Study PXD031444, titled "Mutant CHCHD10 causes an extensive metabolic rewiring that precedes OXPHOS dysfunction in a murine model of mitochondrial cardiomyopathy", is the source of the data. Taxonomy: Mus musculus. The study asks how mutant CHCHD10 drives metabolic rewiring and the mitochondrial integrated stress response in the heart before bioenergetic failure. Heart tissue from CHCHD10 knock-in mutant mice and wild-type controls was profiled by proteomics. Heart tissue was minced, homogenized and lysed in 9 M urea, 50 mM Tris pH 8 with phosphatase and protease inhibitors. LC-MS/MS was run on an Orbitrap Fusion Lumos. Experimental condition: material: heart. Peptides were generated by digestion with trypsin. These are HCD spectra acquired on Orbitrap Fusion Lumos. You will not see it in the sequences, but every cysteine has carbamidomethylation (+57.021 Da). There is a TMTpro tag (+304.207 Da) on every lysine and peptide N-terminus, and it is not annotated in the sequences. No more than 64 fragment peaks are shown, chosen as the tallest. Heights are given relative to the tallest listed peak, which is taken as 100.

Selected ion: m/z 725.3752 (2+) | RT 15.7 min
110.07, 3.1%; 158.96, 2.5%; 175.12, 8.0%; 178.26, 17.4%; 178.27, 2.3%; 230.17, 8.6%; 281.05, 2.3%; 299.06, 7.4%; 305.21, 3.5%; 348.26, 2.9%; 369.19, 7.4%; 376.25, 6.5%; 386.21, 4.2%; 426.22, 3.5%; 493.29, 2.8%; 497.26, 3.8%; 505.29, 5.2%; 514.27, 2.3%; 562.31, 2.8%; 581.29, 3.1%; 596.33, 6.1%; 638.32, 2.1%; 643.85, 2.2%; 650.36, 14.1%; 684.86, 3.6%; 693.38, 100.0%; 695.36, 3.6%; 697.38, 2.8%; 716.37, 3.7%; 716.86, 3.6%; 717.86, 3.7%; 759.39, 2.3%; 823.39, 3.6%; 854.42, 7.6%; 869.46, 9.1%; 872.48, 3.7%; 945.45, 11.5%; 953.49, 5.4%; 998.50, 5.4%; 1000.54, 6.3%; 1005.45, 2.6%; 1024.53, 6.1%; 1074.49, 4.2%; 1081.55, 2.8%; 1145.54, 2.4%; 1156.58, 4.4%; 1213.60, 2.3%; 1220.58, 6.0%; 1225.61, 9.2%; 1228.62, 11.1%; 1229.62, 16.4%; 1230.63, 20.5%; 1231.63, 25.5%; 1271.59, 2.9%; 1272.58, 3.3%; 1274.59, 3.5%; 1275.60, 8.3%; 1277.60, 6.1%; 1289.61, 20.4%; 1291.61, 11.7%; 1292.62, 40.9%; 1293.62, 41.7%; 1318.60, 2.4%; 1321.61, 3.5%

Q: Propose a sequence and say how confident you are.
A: AEGYEVAHGGR
Match probability: 99%
Other candidates: none in contention

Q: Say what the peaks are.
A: 110.07 is immonium H, 175.12 is y1, 305.21 is tag ion, 348.26 is a1, 376.25 is b1, 426.22 is y4, 497.26 is y5, 505.29 is b2, 562.31 is b3, 581.29 is b8²⁺, 596.33 is y6, 638.32 is b10²⁺, 716.37 is precursor-H2O²⁺, 716.86 is precursor-NH3²⁺, 854.42 is b5, 945.45 is y9, 953.49 is b6, 1024.53 is b7, 1074.49 is y10

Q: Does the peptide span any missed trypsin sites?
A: Missed sites: 0.

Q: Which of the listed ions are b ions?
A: b1, b2, b3, b5, b6, b7, b8 and b10.

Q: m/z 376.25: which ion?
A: The ion b1 gives the peak at m/z 376.25; it corresponds to the first residue (A), charge 1+.